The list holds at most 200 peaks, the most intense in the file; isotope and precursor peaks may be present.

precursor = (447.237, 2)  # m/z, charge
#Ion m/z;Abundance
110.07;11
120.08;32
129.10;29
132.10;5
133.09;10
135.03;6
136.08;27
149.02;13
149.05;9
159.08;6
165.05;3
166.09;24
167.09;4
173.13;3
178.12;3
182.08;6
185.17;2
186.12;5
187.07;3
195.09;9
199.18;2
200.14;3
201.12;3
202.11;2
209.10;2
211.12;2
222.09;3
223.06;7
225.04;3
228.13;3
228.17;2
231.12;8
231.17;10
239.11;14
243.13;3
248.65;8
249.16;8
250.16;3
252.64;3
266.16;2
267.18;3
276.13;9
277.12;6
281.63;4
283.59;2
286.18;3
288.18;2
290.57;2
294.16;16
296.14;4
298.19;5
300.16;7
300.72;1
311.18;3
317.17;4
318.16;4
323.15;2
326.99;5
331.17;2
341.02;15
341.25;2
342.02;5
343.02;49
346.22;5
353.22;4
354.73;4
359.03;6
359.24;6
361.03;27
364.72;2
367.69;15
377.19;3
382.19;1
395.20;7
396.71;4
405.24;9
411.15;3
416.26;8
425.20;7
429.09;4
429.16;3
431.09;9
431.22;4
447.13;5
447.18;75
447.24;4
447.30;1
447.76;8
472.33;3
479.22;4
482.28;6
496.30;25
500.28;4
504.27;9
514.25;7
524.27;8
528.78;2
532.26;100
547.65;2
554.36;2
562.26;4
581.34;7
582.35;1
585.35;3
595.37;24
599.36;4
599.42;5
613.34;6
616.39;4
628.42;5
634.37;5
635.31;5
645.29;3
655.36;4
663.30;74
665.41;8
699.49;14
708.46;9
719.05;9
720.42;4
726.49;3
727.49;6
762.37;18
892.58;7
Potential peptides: {"THGVHMVL": 0.99}
Chemical formula: C39H64N12O10S | Matched intensity: 28% | Cleavages seen: 7 of 7 | Protein match: Epithelial splicing regulatory protein 1 (ESRP1, Q6NXG1)
Assigned peaks:
132.10: y1
231.17: y2
655.36: y6
396.71: y7++
239.11: b2
296.14: b3
395.20: b4
532.26: b5
663.30: b6
762.37: b7
377.19: b4-H2O
514.25: b5-H2O
645.29: b6-H2O
323.15: b6-H2O++
211.12: a2
504.27: a5
635.31: a6
294.16: HGV internal
425.20: GVHM internal
431.22: HGVH internal
110.07: Imm-H
Probable second peptide in the scan: DALVHARL (2+), giving b2 187.07, b3 300.16, y3 359.24, y4 496.30, y5 595.37, y6 708.46

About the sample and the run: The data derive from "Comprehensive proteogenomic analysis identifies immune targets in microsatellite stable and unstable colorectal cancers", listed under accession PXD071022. The sample is from Homo sapiens. Sample conditions: material: primary tumor tissue (colon); clinical group: colorectal adenocarcinoma; extract: HLA class I peptides (W6/32 immunoprecipitation). Measurement was carried out with no protease digestion. Recorded on Orbitrap Ascend.